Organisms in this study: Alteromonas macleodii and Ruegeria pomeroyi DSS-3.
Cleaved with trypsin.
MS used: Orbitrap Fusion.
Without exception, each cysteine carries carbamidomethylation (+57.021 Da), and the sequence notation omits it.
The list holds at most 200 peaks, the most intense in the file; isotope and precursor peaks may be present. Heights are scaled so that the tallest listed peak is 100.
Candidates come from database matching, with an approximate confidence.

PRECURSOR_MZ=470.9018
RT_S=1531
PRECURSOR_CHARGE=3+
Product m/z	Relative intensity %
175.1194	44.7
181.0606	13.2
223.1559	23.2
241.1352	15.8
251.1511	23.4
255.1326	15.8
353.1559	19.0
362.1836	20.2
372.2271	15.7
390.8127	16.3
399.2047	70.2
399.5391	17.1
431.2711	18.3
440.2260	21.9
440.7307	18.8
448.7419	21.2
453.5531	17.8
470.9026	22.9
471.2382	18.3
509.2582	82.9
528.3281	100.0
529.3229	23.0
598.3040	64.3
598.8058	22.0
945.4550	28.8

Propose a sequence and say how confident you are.
* SQHLEQCPQKR 99%

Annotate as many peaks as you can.
y4: 528.3281
y9^3: 399.2047
y9^2: 598.3040
y1: 175.1194
y7: 945.4550
internal HL: 251.1511
internal HL-CO: 223.1559
precursor^3: 470.9026
y9^2 iso1: 598.8058
b3: 353.1559
precursor^3 iso1: 471.2382
y3: 431.2711
y9^3 iso1: 399.5391